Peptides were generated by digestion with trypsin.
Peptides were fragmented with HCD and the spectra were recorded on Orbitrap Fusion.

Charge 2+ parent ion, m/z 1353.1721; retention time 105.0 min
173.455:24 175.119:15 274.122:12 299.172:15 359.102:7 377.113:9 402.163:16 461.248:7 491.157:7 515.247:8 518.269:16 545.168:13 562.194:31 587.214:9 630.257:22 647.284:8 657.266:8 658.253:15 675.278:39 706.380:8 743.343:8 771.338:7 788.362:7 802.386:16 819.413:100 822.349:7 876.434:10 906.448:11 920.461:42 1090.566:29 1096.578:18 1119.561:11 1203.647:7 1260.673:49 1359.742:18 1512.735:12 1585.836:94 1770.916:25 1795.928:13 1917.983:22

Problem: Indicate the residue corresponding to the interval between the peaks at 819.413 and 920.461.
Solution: Spacing 101.048 -> threonine (T), residue mass 101.048.

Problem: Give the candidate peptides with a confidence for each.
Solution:
* IC[+57.0215]SENAIFGQPEVGLGITPGFGGTQR: high, 99%

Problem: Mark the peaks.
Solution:
| m/z | ion |
|---|---|
| 819.413 | y8 |
| 1585.836 | y16 |
| 1260.673 | y13 |
| 920.461 | y9 |
| 675.278 | b6 |
| 1090.566 | y11 |
| 1770.916 | y18 |
| 1917.983 | y19 |
| 1359.742 | y14 |
| 402.163 | SENA internal |
| 518.269 | y5 |
| 802.386 | y8-NH3 |
| 299.172 | NAI internal |
| 658.253 | b6-NH3 |
| 175.119 | y1 |
| 274.122 | b2 |
| 587.214 | b5-NH3 |
| 377.113 | C[+57.0215]SE internal |
| 657.266 | b6-H2O |
| 647.284 | a6 |
| 491.157 | C[+57.0215]SEN internal |
| 788.362 | b7 |
| 359.102 | C[+57.0215]SE-H2O internal |
| 1203.647 | y12 |
| 461.248 | y4 |
| 771.338 | b7-NH3 |

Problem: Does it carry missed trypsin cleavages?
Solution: Zero missed sites.